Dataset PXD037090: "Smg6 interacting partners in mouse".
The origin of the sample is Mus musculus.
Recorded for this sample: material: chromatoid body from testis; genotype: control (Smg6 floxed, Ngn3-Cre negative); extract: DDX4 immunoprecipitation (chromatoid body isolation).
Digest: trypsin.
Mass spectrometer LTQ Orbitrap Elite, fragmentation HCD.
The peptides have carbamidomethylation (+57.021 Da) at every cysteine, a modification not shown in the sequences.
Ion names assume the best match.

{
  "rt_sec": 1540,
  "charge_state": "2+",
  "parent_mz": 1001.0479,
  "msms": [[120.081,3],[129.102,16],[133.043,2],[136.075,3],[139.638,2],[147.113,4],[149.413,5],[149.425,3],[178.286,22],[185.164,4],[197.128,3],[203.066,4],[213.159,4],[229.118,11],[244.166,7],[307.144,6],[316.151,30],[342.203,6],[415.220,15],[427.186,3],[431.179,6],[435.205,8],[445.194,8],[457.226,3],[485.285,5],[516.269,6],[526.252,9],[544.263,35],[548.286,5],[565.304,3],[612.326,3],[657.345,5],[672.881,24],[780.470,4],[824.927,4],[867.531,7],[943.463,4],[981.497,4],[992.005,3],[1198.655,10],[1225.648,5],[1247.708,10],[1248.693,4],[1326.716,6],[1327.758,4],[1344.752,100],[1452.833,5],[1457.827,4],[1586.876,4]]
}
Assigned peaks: 120.081 (imm F); 129.102 (y1-H2O); 147.113 (y1); 185.164 (int(IV-CO)); 203.066 (b2); 213.159 (int(IV)); 229.118 (int(DI)); 316.151 (b3); 342.203 (int(IVE)); 415.220 (b4); 516.269 (a5); 526.252 (b5-H2O); 544.263 (b5); 657.345 (b6); 672.881 (y12++); 780.470 (y7); 1247.708 (y11); 1344.752 (y12); 1457.827 (y13); 1586.876 (y14)
Peptide matches: {"SDIVEIPPELQFSSIAKK": "very likely"}
Formula: C91H149N21O29
Calculated mass: 2000.0830 Da
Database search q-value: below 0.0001